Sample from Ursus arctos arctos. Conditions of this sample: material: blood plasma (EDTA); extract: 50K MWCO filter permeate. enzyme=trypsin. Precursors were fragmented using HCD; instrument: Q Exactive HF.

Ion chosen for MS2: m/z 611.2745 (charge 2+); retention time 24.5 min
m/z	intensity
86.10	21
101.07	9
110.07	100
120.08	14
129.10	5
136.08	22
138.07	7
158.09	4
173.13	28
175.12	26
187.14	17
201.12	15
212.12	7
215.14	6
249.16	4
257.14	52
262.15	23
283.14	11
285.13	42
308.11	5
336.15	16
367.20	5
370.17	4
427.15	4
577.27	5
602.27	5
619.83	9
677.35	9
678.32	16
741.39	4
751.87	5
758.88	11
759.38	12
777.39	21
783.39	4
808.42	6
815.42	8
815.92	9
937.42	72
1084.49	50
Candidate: HFC[Carbamidomethyl]VTWESR
Match probability: 99%
Alternatives: n/a
Modifications: carbamidomethylation on C3
Monoisotopic mass: 1220.5397 Da
Backbone bonds with an ion: 7 of 8
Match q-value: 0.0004
Precursor neutral mass: 1220.534 Da
Residues whose order the peaks leave open: W6-E7
Peak assignments: imm H 110.07 | y7 937.42 | a2 257.14 | y8 1084.49 | b2 285.13 | int VT-CO 173.13 | y1 175.12 | y2 262.15 | y6 777.39 | y5 678.32 | int VT 201.12 | imm F 120.08 | y6-H2O 759.38 | parent-H2O²⁺ 602.27 | y4 577.27 | int FC[Carbamidomethyl] 308.11 | b3-H2O 427.15 | y1-NH3 158.09